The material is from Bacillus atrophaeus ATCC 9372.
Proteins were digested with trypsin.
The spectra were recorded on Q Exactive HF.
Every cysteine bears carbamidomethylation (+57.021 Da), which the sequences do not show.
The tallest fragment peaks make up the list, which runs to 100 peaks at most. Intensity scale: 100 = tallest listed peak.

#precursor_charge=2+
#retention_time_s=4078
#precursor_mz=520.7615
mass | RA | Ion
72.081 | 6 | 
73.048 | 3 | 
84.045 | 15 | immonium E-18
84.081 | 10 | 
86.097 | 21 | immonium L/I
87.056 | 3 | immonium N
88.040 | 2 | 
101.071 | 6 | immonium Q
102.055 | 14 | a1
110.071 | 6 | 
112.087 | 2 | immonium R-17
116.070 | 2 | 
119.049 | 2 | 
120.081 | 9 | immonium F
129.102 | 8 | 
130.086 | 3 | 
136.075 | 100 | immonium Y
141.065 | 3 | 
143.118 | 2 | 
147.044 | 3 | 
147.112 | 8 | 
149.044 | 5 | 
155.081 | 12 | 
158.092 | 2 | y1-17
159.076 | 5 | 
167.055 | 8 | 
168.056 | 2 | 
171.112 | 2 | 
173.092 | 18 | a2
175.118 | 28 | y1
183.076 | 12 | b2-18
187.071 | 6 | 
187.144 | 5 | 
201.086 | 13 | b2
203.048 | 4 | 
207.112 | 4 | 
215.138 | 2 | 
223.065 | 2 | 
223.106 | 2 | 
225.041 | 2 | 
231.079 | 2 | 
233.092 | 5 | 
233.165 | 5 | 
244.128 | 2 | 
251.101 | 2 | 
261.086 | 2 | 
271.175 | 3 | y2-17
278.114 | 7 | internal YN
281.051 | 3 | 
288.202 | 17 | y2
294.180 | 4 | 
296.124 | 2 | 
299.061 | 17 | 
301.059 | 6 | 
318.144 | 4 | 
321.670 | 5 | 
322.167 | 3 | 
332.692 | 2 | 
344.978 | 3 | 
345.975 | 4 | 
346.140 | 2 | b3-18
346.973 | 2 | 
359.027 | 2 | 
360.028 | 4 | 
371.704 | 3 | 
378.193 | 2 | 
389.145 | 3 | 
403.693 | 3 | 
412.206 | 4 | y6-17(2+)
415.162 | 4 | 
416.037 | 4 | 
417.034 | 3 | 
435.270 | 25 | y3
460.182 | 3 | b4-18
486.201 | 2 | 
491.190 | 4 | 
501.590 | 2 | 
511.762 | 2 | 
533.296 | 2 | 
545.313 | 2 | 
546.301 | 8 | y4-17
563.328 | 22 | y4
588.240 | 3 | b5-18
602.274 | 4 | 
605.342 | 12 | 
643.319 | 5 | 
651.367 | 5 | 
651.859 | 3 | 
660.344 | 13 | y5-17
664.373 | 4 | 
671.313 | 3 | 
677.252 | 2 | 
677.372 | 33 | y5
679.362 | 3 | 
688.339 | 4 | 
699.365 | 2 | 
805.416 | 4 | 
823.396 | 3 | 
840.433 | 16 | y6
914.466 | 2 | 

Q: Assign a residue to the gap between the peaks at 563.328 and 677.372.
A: Spacing 114.044 -> asparagine (N), residue mass 114.043.

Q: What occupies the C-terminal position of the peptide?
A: Arginine (R)

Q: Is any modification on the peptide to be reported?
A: No, nothing to report.

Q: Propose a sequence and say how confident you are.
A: EAYNQFLR - firm

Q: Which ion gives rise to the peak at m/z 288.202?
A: The m/z 288.202 peak is y2, meaning the last 2 residues (LR), charge 1+.